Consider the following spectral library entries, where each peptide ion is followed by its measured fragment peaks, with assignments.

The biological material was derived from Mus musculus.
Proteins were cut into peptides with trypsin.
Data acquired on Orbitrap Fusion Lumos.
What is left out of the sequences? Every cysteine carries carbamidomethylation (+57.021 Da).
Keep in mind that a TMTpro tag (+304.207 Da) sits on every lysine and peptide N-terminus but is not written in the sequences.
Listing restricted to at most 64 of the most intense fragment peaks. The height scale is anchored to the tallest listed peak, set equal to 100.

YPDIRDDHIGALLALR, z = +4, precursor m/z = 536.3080
102.055 : 12; 110.072 : 22 immonium H; 119.050 : 4; 136.076 : 100 immonium Y; 149.045 : 6; 158.093 : 3 y1-NH3
167.056 : 4; 175.120 : 13 y1; 181.062 : 4; 185.129 : 3 internal-AL; 199.072 : 5; 223.109 : 7
230.171 : 3; 242.152 : 5 internal-IGA; 271.178 : 4 y2-NH3; 281.052 : 8; 298.216 : 3 internal-ALL; 299.063 : 19
305.160 : 12; 305.215 : 4 tag ion; 319.157 : 4; 342.213 : 3 y3-NH3; 344.978 : 4; 359.029 : 3
359.242 : 7 y3; 404.211 : 4; 415.039 : 6; 419.260 : 8; 430.226 : 3; 468.279 : 9 b1
472.326 : 11 y4; 488.280 : 6; 500.248 : 16 internal-DIRD; 506.292 : 29; 554.312 : 3; 585.417 : 7
590.304 : 29 b7++; 592.385 : 4; 602.369 : 3; 603.360 : 4; 619.382 : 12; 620.382 : 18
637.308 : 13; 656.447 : 5 y6; 658.833 : 15 b8++; 680.360 : 25 b3; 713.470 : 34 y7; 722.430 : 3
732.428 : 3; 748.419 : 8; 749.422 : 17; 750.424 : 23; 790.414 : 3; 808.457 : 4
809.461 : 4; 817.440 : 7; 818.443 : 21; 819.446 : 35; 826.562 : 3 y8; 835.452 : 4
836.454 : 14; 837.457 : 27; 1024.483 : 4; 1162.560 : 3
ID confidence: confident

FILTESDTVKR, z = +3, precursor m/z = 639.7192
101.072 : 20; 101.462 : 11; 102.056 : 18 immonium E; 110.072 : 100; 112.113 : 30; 120.071 : 24
120.082 : 86 immonium F; 136.077 : 52; 137.046 : 11; 158.093 : 19 y1-NH3; 168.990 : 12; 173.151 : 12
175.120 : 82 y1; 230.171 : 50; 263.155 : 12; 269.172 : 23; 275.178 : 32; 297.167 : 18
303.172 : 16; 305.217 : 53 tag ion; 323.227 : 36; 329.193 : 23; 382.260 : 22; 388.289 : 42
404.277 : 41 y4++; 419.258 : 15; 420.246 : 23; 451.323 : 50; 452.286 : 56 b1; 534.287 : 42
548.342 : 38; 565.369 : 62 b2; 590.403 : 21 y2-NH3; 598.391 : 14; 647.396 : 21; 651.415 : 18
652.422 : 34; 678.456 : 31 b3; 733.419 : 29 y10++; 807.547 : 18 y4; 876.479 : 18; 878.483 : 16
881.022 : 27; 881.516 : 50; 882.014 : 66; 1009.607 : 20 y6; 1015.594 : 14; 1138.662 : 16 y7
1239.688 : 54 y8; 1310.748 : 15 b9; 1311.697 : 16; 1352.777 : 28 y9; 1589.866 : 17; 1594.880 : 28
1604.894 : 43; 1606.903 : 66; 1608.896 : 23
ID confidence: confident

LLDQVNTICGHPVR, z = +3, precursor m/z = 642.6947
101.071 : 29 immonium Q; 102.056 : 17; 110.072 : 93 immonium H; 116.072 : 12; 120.081 : 51; 136.076 : 15
159.093 : 9; 169.135 : 28 internal-PV-CO; 171.078 : 10; 175.120 : 47 y1; 197.130 : 16 internal-PV; 198.089 : 10
230.170 : 33; 244.093 : 11 internal-DQ; 254.152 : 16; 305.215 : 36 tag ion; 323.226 : 27; 323.709 : 9
354.214 : 16 y3-NH3; 355.120 : 16 internal-CGH; 362.239 : 11; 371.241 : 37 y3; 388.291 : 32; 390.304 : 17 a1
391.916 : 16; 404.224 : 12; 418.301 : 94 b1; 429.244 : 11; 437.794 : 19; 451.321 : 34
475.321 : 31; 489.841 : 12; 508.301 : 14 y4; 531.388 : 51 b2; 558.863 : 10; 565.324 : 26 y5
587.369 : 27; 588.383 : 21; 604.364 : 32; 629.915 : 27; 646.411 : 100 b3; 663.436 : 19
691.405 : 18; 700.450 : 27; 708.327 : 11 y6-NH3; 721.350 : 20; 725.353 : 76 y6; 734.408 : 10
746.477 : 18 a4; 774.471 : 81 b4; 775.462 : 31; 792.451 : 11; 818.397 : 43; 838.440 : 22 y7
849.449 : 12; 873.526 : 11; 875.493 : 12; 893.499 : 15; 939.487 : 16 y8; 940.495 : 17 y8 M+1
1036.521 : 13; 1053.520 : 32 y9; 1129.632 : 14; 1130.663 : 11
ID confidence: confident

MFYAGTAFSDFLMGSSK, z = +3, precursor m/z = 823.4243
104.054 : 5 immonium M; 120.081 : 100 immonium F; 136.076 : 13 immonium Y; 141.067 : 4; 169.135 : 4; 175.120 : 6
191.119 : 6 internal-AF-CO; 212.104 : 19; 217.138 : 4; 219.114 : 6 internal-AF; 230.171 : 17; 235.110 : 7 internal-YA
305.216 : 11 tag ion; 332.126 : 7 internal-FSD-H2O; 350.137 : 12 internal-FSD; 373.700 : 7; 409.217 : 20; 419.258 : 9
429.737 : 7; 436.256 : 17 b1; 437.729 : 12; 451.322 : 35 y1; 465.248 : 5; 479.247 : 47
487.299 : 4; 488.251 : 12; 500.768 : 15; 514.765 : 31; 523.772 : 5; 538.354 : 28 y2
555.332 : 5 a2; 583.325 : 36 b2; 598.392 : 5; 600.390 : 4; 625.386 : 22 y3; 631.340 : 6
664.399 : 7 y4-H2O; 682.408 : 65 y4; 710.378 : 5; 718.393 : 8 a3; 745.385 : 18; 746.388 : 62 b3
772.476 : 5; 795.447 : 4; 813.451 : 31 y5; 817.426 : 39 b4; 842.449 : 4; 858.472 : 4
874.448 : 28 b5; 901.517 : 5; 926.541 : 7 y6; 931.480 : 6; 947.505 : 5 a6; 957.486 : 24 b6-H2O
975.495 : 29 b6; 1015.557 : 14; 1028.525 : 10 b7-H2O; 1046.534 : 34 b7; 1116.555 : 9; 1128.652 : 8
1193.597 : 5 b8; 1395.669 : 11 b10; 1490.801 : 5; 1491.821 : 6
ID confidence: confident

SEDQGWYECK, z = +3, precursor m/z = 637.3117
101.072 : 7 immonium Q; 102.056 : 5 immonium E; 104.053 : 5; 110.071 : 17; 119.050 : 4; 120.081 : 4
136.076 : 80 immonium Y; 156.078 : 4; 158.206 : 3; 159.092 : 100 immonium W; 170.061 : 3; 175.120 : 4
187.088 : 6; 216.113 : 5 internal-GW-CO; 226.164 : 3 y1++; 230.172 : 23; 233.097 : 3; 233.180 : 3
243.383 : 3; 244.109 : 7 internal-GW; 265.121 : 8 internal-YE-CO; 272.171 : 3; 293.115 : 8 internal-YE; 305.215 : 17 tag ion
306.181 : 5 y2++; 319.197 : 3; 322.155 : 3; 323.226 : 5; 388.290 : 8; 389.194 : 3
392.249 : 10 b1; 411.209 : 3; 451.322 : 60 y1; 452.252 : 3; 468.280 : 7; 493.304 : 4 a2
521.293 : 11 b2; 538.352 : 4; 550.393 : 4; 569.320 : 4; 611.353 : 37 y2; 635.325 : 4
653.352 : 6; 722.386 : 9 y3-H2O; 736.396 : 3; 740.394 : 22 y3; 764.377 : 28 b4; 804.376 : 5 b5-NH3
812.416 : 7; 821.398 : 63 b5; 878.419 : 4; 895.456 : 3; 896.448 : 4; 903.465 : 8 y4
914.456 : 4; 979.476 : 12; 980.492 : 6; 1007.484 : 7 b6; 1117.615 : 3; 1118.607 : 5
1119.589 : 6; 1144.041 : 3; 1359.339 : 3; 1612.589 : 3
ID confidence: fairly confident